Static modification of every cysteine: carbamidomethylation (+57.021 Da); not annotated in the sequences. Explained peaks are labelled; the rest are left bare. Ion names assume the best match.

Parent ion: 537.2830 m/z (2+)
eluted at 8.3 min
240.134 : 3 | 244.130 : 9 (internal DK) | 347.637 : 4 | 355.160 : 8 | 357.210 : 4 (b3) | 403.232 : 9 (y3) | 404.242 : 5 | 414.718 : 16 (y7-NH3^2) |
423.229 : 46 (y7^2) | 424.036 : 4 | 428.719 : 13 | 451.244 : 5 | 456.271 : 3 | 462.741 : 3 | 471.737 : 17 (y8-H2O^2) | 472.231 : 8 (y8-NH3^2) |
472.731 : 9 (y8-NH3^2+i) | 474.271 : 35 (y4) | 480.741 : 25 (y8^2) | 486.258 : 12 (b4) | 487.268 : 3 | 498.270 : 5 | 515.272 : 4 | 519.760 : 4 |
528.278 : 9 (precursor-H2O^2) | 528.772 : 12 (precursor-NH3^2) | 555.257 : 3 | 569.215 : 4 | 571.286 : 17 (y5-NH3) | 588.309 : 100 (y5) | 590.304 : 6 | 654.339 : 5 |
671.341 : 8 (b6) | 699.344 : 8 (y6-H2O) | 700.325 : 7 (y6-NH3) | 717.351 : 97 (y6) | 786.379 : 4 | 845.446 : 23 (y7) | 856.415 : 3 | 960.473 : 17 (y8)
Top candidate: LDKENALDR
Certainty: 50%
Also possible: LDKENAIDR, 50%
Measured neutral mass: 1072.551 Da

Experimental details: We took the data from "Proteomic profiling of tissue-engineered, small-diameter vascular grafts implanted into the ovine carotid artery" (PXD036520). The sample is from Ovis aries. The proteins underwent trypsin digestion. MS instrument: timsTOF Pro.